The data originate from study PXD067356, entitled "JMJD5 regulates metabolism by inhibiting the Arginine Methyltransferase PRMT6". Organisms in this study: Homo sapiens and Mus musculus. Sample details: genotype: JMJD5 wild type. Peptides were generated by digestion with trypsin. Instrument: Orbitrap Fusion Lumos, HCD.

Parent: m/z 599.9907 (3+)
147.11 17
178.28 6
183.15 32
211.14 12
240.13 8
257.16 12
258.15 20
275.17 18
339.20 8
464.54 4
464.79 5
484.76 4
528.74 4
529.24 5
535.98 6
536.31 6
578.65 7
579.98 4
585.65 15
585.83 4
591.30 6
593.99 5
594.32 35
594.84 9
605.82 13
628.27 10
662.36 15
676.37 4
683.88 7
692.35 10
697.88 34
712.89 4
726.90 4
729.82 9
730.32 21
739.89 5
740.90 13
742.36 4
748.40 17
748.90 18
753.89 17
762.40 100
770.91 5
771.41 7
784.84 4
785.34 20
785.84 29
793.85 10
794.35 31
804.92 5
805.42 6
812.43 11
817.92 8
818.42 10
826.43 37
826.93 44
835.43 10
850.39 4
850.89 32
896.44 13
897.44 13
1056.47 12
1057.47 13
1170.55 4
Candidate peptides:
1) (carb)-NRQLQERLELAEQK: long shot
Measured neutral mass: 1796.950 Da
Interpreted peaks: 147.11 y1 | 275.17 y2 | 484.76 b7^2 | 605.82 b9^2 | 662.36 b10^2 | 697.88 b11^2 | 762.40 b12^2 | 826.43 b13^2 | 257.16 y2-H2O | 258.15 y2-NH3 | 753.89 b12-NH3^2 | 817.92 b13-NH3^2 | 593.99 precursor-H2O^3 | 594.32 precursor-NH3^3 | 818.42 b13-NH3^2 isotope | 826.93 b13^2 isotope